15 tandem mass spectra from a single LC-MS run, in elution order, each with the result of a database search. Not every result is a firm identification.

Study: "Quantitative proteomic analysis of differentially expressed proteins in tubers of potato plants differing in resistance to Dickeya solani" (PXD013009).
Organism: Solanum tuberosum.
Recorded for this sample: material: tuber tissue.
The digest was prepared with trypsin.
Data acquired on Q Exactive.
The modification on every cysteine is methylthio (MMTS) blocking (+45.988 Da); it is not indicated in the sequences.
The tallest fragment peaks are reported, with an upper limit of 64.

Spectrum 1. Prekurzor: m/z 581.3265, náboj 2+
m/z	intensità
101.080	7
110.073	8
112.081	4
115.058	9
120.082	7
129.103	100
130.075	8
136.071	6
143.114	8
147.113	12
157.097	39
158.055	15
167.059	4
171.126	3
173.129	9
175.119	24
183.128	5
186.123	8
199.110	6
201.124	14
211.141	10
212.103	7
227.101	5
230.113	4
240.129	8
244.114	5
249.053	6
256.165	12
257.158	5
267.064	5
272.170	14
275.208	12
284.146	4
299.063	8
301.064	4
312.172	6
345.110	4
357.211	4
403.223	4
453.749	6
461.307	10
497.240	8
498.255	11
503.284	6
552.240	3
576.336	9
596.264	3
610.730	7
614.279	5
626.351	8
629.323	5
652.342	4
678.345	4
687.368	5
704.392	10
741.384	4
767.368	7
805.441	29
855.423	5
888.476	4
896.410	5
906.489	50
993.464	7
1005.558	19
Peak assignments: 147.11: y_1 +K, 275.21: y_2 +K, 461.31: y_4 +SV, 576.34: y_5 +D, 704.39: y_6 +Q, 805.44: y_7 +T, 403.22: y_7 2+, 906.49: y_8 +T, 453.75: y_8 2+, 1005.56: y_9 +V, 503.28: y_9 2+, 157.10: b_2 +GV, 256.17: b_3 +V, 357.21: b_4 +T, 687.37: y_6-NH3, 888.48: y_8-H2O, 129.10: a_2, 173.13: int VT-CO, 201.12: int VT, 212.10: int TQ-H2O, 230.11: int TQ
Matches:
* GVVTTQDSVKK, high
Modifications: none
Residues the ladder does not order: G1-V2, S8-V9

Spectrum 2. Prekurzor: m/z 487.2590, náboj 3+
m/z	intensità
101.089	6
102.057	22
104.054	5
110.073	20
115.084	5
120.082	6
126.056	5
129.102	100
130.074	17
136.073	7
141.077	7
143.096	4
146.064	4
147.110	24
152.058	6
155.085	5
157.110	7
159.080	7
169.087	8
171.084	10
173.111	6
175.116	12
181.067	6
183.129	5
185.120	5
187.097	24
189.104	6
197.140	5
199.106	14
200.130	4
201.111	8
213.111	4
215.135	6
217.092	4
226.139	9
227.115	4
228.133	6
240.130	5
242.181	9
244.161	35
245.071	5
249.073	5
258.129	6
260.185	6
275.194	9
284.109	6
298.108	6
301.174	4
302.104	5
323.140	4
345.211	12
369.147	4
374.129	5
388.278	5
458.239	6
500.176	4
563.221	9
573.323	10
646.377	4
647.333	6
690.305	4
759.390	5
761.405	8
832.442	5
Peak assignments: 147.11: y_1 +K, 646.38: y_5, 761.41: y_6 +D, 832.44: y_7 +A, 129.10: y_1-H2O
Matches:
* LKEGEAADEELKK, fairly high
Modifications: none
Residues the ladder does not order: L1-A6, E9-K12

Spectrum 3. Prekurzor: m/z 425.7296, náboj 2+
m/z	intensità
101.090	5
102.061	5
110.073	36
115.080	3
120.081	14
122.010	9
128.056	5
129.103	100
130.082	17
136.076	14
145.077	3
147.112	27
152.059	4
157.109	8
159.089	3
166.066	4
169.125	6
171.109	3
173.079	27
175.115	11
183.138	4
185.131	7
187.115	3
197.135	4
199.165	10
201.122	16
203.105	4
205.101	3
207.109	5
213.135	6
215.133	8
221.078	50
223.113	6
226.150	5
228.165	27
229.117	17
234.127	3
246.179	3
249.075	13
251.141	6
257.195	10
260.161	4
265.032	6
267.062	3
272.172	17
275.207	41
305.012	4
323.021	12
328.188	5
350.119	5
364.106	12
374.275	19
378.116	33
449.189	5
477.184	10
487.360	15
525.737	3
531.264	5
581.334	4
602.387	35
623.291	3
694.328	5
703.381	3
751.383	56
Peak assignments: 147.11: y_1 +K, 275.21: y_2 +K, 374.28: y_3 +V, 487.36: y_4 +I, 602.39: y_5 +D, 751.38: y_6 +C, 249.08: b_2 +VC, 477.18: b_4 +DI, 129.10: y_1-H2O, 257.20: y_2-H2O, 221.08: a_2, 449.19: a_4, 328.19: int DIV, 378.12: int CDI
Matches:
* VCDIVKK, high
Modifications: only the fixed ones
Residues the ladder does not order: none

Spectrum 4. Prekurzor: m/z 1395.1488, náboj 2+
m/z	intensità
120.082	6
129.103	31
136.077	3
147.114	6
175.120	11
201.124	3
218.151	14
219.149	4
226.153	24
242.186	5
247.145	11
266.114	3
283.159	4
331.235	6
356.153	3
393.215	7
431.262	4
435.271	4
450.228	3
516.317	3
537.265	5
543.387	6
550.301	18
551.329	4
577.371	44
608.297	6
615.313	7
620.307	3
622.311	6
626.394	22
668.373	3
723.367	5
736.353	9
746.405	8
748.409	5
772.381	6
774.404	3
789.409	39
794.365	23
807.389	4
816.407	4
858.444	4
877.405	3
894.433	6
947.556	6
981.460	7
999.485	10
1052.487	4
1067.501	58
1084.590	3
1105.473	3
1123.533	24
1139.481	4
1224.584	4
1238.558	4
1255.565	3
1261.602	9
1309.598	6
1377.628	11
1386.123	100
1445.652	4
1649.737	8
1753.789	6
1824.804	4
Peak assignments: 175.12: y_1 +R, 450.23: y_4 +STS, 537.27: y_5 +S, 608.30: y_6 +A, 736.35: y_7 +Q, 807.39: y_8 +A, 981.46: y_10 +SS, 1052.49: y_11 +A, 1123.53: y_12 +A, 1238.56: y_13 +D, 1309.60: y_14 +A, 1753.79: y_20, 877.41: y_20 2+, 1824.80: y_21 +A, 894.43: b_8, 266.11: b_3-NH3, 620.31: b_6-NH3, 1649.74: b_18-NH3, 1255.57: b_28-H2O 2+, 1386.12: p-H2O 2+
Matches:
* QGPKPEEQAAGGSGSVADAASSAQASSTSR, fairly high
Modifications: none
Protein: F1F0-ATPase inhibitor protein (KY290_008443, A0ABQ7WB40)
Residues the ladder does not order: Q1-Q8, G11-V16, S27-S29

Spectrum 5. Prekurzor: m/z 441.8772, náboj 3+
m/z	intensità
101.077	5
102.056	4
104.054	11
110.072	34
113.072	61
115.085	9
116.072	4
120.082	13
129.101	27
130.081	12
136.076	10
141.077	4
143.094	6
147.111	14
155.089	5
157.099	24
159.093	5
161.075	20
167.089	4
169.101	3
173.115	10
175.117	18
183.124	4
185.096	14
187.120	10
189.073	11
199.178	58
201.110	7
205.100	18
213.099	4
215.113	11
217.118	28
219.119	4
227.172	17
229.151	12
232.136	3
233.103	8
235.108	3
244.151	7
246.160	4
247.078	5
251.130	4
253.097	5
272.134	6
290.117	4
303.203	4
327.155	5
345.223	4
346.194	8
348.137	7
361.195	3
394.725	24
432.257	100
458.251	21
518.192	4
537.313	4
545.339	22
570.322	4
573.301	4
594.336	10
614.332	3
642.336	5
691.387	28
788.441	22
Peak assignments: 147.11: y_1 +K, 303.20: y_3 +GV, 537.31: y_5 +PH, 594.34: y_6 +G, 691.39: y_7 +P, 346.19: y_7 2+, 788.44: y_8 +P, 394.73: y_8 2+, 290.12: b_3 +GMT, 129.10: y_1-H2O, 229.15: y_2-NH3, 161.08: a_2, 104.05: imm(M), 110.07: imm(H)
Matches:
* GMTMDPPGPHGVK, high
Modifications: none
Residues the ladder does not order: G1-T3, M4-D5, P9-H10, G11-V12

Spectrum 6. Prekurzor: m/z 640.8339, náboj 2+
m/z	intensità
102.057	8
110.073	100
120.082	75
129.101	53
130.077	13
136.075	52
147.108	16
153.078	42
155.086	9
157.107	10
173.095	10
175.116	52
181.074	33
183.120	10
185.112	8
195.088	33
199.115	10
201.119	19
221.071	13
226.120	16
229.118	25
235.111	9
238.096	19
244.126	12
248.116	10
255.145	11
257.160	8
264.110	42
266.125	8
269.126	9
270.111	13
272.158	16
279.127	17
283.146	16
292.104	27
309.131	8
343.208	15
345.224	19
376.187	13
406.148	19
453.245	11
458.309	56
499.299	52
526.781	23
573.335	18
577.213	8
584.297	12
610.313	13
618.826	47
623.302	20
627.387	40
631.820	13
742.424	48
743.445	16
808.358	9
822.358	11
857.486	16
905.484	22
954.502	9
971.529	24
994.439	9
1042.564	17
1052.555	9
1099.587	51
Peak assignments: 175.12: y_1 +R, 343.21: y_3 +AP, 499.30: y_5 +GV, 627.39: y_6 +K, 742.42: y_7 +D, 905.48: y_8 +Y, 453.25: y_8 2+, 1052.56: y_9 +F, 526.78: y_9 2+, 584.30: y_10 2+ +D, 229.12: b_2 +LD, 376.19: b_3 +F, 157.11: y_1-H2O, 255.15: y_2-NH3, 822.36: b_7-NH3, 120.08: imm(F), 136.08: imm(Y)
Matches:
* LDFYDKGVAPR, high
Modifications: none
Residues the ladder does not order: G7-V8, A9-P10

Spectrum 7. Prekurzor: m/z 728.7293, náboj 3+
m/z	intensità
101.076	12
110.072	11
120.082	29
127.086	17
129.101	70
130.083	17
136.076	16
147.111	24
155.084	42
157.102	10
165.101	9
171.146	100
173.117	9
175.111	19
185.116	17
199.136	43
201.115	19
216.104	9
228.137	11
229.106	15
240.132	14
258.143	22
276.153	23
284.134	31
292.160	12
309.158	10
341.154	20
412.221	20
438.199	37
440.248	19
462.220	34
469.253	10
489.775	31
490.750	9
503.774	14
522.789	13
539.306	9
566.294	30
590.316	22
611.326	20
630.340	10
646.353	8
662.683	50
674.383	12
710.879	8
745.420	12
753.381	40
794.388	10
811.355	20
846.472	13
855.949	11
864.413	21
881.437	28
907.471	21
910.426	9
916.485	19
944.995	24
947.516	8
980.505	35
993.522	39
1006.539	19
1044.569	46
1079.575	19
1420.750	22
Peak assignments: 147.11: y_1 +K, 276.15: y_2 +E, 462.22: y_4 +GE, 590.32: y_5 +K, 753.38: y_6 +Y, 881.44: y_7 +Q, 980.51: y_8 +V, 1079.58: y_9 +V, 1420.75: y_12 +PMI, 710.88: y_12 2+, 916.49: y_16 2+, 945.00: y_17 2+ +G, 993.52: y_18 2+ +P, 662.68: y_18 3+, 129.10: y_1-H2O, 258.14: y_2-H2O, 864.41: y_7-NH3, 907.47: y_16-H2O 2+, 309.16: int PGPG, 412.22: int PGEK, 438.20: int PGPGE, 566.29: int PGPGEK, 136.08: imm(Y)
Matches:
* VVPGPGEKPMIVVQYKGEEK, high
Modifications: none
Protein: Heat shock 70 kDa protein (KY290_018974, A0ABQ7VFZ3)
Residues the ladder does not order: P5-K8, P9-I11, G17-E18

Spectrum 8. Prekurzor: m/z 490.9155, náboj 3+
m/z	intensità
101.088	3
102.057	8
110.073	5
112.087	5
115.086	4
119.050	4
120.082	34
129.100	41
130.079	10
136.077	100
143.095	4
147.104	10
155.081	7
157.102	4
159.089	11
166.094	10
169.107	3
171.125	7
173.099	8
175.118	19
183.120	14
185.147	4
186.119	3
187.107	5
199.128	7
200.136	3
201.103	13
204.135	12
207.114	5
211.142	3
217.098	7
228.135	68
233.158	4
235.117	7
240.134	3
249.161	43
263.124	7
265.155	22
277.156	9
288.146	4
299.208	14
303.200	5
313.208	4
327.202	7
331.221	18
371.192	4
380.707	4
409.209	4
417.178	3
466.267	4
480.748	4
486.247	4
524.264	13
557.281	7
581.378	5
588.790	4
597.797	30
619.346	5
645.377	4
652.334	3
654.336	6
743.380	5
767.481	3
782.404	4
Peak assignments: 175.12: y_1 +R, 331.22: y_2 +R, 380.71: y_7 2+, 480.75: y_9 2+ +AE, 524.26: y_10 2+ +S, 597.80: y_11 2+ +F, 654.34: y_12 2+ +L, 277.16: b_2 +YL, 313.21: y_2-H2O, 486.25: y_4-NH3, 557.28: y_5-NH3, 743.38: y_7-NH3, 588.79: y_11-H2O 2+, 249.16: a_2, 187.11: int SV, 228.14: int VAG, 102.06: imm(E), 112.09: imm(R-NH3), 120.08: imm(F), 136.08: imm(Y)
Matches:
* YLFSAESVAGDRR, high
Modifications: none
Residues the ladder does not order: A5-E6, S7-D11

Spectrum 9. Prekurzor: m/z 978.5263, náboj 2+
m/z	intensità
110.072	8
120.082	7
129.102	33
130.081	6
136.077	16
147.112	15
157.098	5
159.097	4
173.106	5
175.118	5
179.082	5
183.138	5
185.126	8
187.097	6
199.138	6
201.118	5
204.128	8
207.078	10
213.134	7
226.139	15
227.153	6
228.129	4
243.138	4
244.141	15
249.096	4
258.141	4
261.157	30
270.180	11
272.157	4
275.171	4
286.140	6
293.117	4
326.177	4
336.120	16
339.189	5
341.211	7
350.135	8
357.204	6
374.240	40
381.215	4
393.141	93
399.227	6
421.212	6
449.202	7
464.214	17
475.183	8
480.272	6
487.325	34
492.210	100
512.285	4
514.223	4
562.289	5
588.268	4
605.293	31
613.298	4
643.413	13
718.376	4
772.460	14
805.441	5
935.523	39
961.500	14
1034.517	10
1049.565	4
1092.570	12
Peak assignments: 147.11: y_1 +K, 270.18: b_3 +IVG, 805.44: b_8, 129.10: y_1-H2O, 110.07: imm(H), 120.08: imm(F)
Matches:
* IVGVAHVEDFESIKDVAK, low

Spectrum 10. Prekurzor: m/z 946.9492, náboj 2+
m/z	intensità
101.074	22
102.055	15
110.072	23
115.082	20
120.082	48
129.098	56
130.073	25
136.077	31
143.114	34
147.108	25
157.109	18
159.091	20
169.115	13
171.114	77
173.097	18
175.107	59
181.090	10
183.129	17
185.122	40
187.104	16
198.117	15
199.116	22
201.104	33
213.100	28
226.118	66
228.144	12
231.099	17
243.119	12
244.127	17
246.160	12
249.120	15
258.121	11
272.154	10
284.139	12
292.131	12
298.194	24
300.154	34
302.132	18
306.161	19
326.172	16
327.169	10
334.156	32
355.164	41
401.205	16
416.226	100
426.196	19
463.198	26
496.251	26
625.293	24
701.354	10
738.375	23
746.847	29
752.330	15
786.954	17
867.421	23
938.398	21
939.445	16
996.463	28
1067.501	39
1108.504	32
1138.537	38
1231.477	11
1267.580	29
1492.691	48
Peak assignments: 496.25: y_4, 625.29: y_5 +E, 738.38: y_6 +I, 867.42: y_7 +E, 996.46: y_8 +E, 1067.50: y_9 +A, 1138.54: y_10 +A, 1267.58: y_11 +E, 1492.69: y_13 +PQ, 746.85: y_13 2+, 171.11: b_2 +VA, 300.15: b_3 +E, 401.21: b_4 +T, 157.11: y_1-H2O, 228.14: y_2-H2O, 302.13: int AET, 426.20: int PQEA, 102.06: imm(E), 136.08: imm(Y)
Matches:
* VAETPQEAAEEIESYAR, high
Modifications: none
Residues the ladder does not order: V1-A2, P5-Q6, S14-R17

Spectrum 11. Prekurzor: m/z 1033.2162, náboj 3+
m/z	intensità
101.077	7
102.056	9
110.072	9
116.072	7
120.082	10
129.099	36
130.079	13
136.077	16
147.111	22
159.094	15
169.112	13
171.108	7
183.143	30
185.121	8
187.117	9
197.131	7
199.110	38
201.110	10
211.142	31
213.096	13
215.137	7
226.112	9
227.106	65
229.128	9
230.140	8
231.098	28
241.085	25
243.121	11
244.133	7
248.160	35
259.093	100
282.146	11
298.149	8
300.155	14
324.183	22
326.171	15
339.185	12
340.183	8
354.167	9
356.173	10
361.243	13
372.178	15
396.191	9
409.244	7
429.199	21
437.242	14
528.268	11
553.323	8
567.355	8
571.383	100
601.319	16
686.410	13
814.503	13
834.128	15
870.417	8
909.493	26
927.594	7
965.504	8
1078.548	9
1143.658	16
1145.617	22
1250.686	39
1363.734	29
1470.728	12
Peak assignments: 147.11: y_1 +K, 248.16: y_2 +T, 361.24: y_3 +I, 571.38: y_5 +PL, 686.41: y_6 +D, 814.50: y_7 +K, 927.59: y_8 +I, 1143.66: y_10 +SE, 1145.62: y_20 2+, 1250.69: y_22 2+ +PL, 1363.73: y_24 2+ +PE, 909.49: y_24 3+, 259.09: b_2 +EE, 372.18: b_3 +L, 116.07: y_2-NH3 2+, 241.09: b_2-H2O, 354.17: b_3-H2O, 102.06: a_1, 231.10: a_2, 211.14: int LP, 215.14: int TI, 326.17: int DPL, 409.24: int PLPT, 437.24: int LPEP, 136.08: imm(Y)
Matches:
* EELPEPLPTDRVNYSTISEIKDPLITK, fairly high
Modifications: none
Residues the ladder does not order: P4-E5, P6-L7, P8-I17, S18-E19, P23-L24

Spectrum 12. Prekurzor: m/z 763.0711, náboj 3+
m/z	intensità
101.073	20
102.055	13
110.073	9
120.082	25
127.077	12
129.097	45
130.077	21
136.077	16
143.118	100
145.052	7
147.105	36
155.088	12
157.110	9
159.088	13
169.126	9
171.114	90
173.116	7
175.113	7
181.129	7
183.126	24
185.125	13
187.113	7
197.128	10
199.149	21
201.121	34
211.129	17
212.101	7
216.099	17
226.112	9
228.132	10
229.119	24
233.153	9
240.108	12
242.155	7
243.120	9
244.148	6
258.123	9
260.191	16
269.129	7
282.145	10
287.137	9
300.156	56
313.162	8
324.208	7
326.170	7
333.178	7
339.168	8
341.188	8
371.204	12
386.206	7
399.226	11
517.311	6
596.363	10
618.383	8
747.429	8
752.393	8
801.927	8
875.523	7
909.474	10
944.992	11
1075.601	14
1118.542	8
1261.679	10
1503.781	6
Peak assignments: 618.38: y_6, 747.43: y_7 +E, 875.52: y_8 +K, 1075.60: y_10 +AE, 1261.68: y_11 +W, 1503.78: y_13 +NQ, 752.39: y_13 2+, 801.93: y_14 2+ +V, 909.47: y_16 2+ +SQ, 944.99: y_17 2+ +A, 171.11: b_2 +AV, 300.16: b_3 +E, 399.23: b_4 +V, 282.15: b_3-H2O, 143.12: a_2, 287.14: int ASQ, 386.21: int VASQ, 102.06: imm(E)
Matches:
* AVEVASQVNQWAEKETSGLIK, high
Modifications: none
Residues the ladder does not order: A1-V2, S6-Q7, N9-Q10, A12-E13, T16-K21

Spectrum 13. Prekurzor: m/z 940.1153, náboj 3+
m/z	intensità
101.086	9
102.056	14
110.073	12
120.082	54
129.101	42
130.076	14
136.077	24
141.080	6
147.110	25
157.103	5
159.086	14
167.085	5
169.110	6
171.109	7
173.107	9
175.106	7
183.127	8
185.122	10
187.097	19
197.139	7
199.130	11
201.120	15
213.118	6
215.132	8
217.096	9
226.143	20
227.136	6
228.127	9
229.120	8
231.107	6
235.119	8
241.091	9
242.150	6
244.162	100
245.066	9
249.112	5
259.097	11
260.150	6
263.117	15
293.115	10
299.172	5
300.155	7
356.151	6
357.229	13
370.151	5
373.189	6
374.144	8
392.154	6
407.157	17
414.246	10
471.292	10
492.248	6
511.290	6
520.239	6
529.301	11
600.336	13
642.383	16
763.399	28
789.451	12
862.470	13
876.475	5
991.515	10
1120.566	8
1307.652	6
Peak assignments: 147.11: y_1 +K, 244.16: y_2 +P, 471.29: y_4 +NI, 600.34: y_5 +E, 763.40: y_6 +Y, 862.47: y_7 +V, 991.52: y_8 +E, 1120.57: y_9 +E, 529.30: b_5, 642.38: b_6 +I, 789.45: b_7 +F, 876.48: b_8 +S, 1307.65: b_13, 129.10: y_1-H2O, 227.14: y_2-NH3, 199.13: b_4-NH3 2+, 511.29: b_5-H2O, 229.12: int DI, 293.12: int YE, 300.16: int LAD, 407.16: int YEN, 520.24: int YENI, 102.06: imm(E), 120.08: imm(F), 136.08: imm(Y)
Matches:
* KTLADIFSSGTGEFDEEEVYENIPK, high
Modifications: none
Protein: Protein TIC110, chloroplastic (KY290_038342, A0ABQ7TZZ7)
Residues the ladder does not order: K1-D5, S9-E13, F14-E16, N22-I23

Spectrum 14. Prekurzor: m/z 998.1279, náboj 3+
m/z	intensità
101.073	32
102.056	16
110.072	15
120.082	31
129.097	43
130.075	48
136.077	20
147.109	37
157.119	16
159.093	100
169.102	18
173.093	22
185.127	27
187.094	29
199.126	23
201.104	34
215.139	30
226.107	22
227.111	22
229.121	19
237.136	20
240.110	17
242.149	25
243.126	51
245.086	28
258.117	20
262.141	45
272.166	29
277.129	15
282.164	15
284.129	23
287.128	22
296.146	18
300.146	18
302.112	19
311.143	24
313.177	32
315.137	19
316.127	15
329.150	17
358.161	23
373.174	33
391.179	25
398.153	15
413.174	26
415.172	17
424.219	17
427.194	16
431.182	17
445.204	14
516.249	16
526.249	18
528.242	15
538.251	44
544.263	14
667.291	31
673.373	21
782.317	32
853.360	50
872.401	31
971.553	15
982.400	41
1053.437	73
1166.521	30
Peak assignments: 262.14: y_2 +DK, 391.18: y_3 +E, 538.25: y_4 +F, 667.29: y_5 +E, 782.32: y_6 +D, 853.36: y_7 +A, 982.40: y_8 +E, 1053.44: y_9 +A, 1166.52: y_10 +L, 358.16: b_3 +IED, 544.26: b_5 +SV, 872.40: b_8 +EQA, 373.17: y_3-H2O, 526.25: b_5-H2O, 215.14: a_2, 102.06: imm(E), 120.08: imm(F), 159.09: imm(W)
Matches:
* IEDSVEQAIQWLDGNQLAEADEFEDK, fairly high
Modifications: none
Protein: Hsc70 (LOC102588449, M1CNK7)
Residues the ladder does not order: I1-D3, S4-V5, E6-A8, I9-Q16, D25-K26

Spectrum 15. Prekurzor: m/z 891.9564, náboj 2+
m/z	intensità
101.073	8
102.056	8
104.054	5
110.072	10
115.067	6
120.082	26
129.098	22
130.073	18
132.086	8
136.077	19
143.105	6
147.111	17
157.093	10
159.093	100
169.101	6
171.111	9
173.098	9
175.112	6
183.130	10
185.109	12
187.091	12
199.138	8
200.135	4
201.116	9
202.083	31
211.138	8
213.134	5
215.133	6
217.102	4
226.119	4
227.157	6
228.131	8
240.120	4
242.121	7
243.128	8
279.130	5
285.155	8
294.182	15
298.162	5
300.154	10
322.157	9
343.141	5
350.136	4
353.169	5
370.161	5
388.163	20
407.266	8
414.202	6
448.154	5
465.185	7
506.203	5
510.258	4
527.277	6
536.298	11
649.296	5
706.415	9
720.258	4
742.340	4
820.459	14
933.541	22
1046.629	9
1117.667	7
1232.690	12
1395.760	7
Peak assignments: 147.11: y_1 +K, 294.18: y_2 +F, 407.27: y_3 +I, 706.42: y_6 +GIE, 820.46: y_7 +N, 933.54: y_8 +L, 1046.63: y_9 +I, 1117.67: y_10 +A, 1232.69: y_11 +D, 1395.76: y_12 +Y, 202.08: b_2 +SN, 388.16: b_3 +W, 720.26: b_6-NH3, 171.11: int GI, 285.16: int LNG, 300.15: int DAI, 350.14: int YDA, 414.20: int NGIE, 102.06: imm(E), 120.08: imm(F), 136.08: imm(Y), 159.09: imm(W)
Matches:
* SNWYDAILNGIEIFK, high
Modifications: none
Protein: Protein kinase domain-containing protein (KY290_036464, A0ABQ7TU26)
Residues the ladder does not order: S1-N2, G10-E12